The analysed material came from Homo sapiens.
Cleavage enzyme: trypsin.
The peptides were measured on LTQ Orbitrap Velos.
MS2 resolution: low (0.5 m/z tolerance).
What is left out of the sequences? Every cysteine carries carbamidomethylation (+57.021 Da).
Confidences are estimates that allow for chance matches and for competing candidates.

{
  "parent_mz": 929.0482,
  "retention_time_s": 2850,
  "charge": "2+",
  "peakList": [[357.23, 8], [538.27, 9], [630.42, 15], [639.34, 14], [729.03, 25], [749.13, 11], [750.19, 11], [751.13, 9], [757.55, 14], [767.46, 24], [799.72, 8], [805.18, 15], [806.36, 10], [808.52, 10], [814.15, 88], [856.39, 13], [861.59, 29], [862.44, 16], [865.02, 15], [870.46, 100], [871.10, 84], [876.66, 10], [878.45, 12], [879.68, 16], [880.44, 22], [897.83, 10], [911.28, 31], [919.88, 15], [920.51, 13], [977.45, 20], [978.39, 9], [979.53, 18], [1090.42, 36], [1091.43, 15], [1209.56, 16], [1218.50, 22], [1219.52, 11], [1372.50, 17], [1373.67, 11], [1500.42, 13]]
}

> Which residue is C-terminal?
It is valine (V).

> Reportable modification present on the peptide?
Modifications to report: none.

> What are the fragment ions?
538.27: y5
639.34: y6 +T
767.46: y7 +K
880.44: y8 +L
979.53: y9 +V
1209.56: y11 +TE
1372.50: y12 +Y
808.52: y14^2+ +DK
865.02: y15^2+ +I
357.23: b3 +KID
749.13: b6 +KYT
878.45: b7 +E
977.45: b8 +V
1090.42: b9 +L
1218.50: b10 +K
729.03: b12^2+ +TH
757.55: b13^2+ +G
814.15: b14^2+ +L
870.46: b15^2+ +L
630.42: b5-18
919.88: precursor-18^2+
978.39: b8 iso1
1091.43: b9 iso1
1219.52: b10 iso1
1373.67: y12 iso1

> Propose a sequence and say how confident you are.
KIDKYTEVLKTHGLLV
Estimated confidence: near certain
Close rivals: none close

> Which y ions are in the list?
y5, y6, y7, y8, y9, y11, y12, y14 and y15.